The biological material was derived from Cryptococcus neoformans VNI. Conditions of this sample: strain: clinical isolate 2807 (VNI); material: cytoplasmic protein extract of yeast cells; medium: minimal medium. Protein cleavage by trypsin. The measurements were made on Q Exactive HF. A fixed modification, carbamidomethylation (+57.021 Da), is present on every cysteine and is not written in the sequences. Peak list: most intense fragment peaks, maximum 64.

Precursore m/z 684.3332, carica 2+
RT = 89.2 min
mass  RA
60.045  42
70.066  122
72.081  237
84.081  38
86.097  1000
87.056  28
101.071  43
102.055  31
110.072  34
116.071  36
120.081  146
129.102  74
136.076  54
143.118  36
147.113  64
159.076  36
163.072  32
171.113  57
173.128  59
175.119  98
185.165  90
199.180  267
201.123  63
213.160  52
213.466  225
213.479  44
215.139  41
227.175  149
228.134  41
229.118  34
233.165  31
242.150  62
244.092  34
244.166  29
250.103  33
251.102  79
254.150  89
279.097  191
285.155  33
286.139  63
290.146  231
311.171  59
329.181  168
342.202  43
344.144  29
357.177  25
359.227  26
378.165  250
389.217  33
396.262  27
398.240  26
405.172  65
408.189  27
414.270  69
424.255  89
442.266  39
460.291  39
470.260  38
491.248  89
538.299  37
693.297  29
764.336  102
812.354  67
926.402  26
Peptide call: DYVILASDMGAGR
Estimated confidence: 0.99
Modifications: none | Monoisotopic mass: 1366.6551 Da | Precursor mass error: -2.4 ppm | Backbone bonds with an ion: 6 of 12
Peak assignments:
mz,ion
86.097,L/I immonium
378.165,b3
72.081,V immonium
279.097,b2
764.336,y8
175.119,y1
491.248,b4
251.102,a2
136.076,Y immonium
60.045,S immonium
693.297,y7